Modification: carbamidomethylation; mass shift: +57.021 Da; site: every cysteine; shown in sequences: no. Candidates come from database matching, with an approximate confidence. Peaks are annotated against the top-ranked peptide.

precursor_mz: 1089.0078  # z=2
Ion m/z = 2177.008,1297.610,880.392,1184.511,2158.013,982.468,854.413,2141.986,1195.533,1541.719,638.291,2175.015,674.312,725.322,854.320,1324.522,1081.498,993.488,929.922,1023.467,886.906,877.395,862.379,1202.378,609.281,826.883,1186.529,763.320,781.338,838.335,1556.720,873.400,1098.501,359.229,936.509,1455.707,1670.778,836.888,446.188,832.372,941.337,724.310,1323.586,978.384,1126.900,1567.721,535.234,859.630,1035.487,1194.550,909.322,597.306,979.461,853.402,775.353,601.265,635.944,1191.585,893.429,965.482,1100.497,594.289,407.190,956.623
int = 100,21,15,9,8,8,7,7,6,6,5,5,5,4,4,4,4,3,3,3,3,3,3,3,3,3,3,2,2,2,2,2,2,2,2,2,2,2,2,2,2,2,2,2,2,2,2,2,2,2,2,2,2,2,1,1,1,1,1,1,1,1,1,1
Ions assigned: 407.190 b4 | 594.289 y5 | 724.310 b7 | 763.320 b8-H2O | 781.338 b8 | 826.883 y15-NH3^2 | 854.413 y7 | 862.379 b9-H2O | 877.395 y16-NH3^2 | 880.392 b9 | 965.482 a10 | 982.468 y8 | 993.488 b10 | 1184.511 y10 | 1195.533 b12 | 1297.610 y11 | 1323.586 b13 | 2177.008 p
Interpretation: GYVSTESGVLSDQPYGFNTR (90%)
Formula: C95H141N25O34; Calculated mass: 2176.0073 Da; Error: -2.9 ppm; Bond coverage: 8 of 19; Residues the ladder does not order: G1-S4, T5-S7, S11-D12, P14-Y15, G16-R20

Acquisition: The proteins underwent trypsin digestion. The mass spectrometer used for acquisition was timsTOF Pro.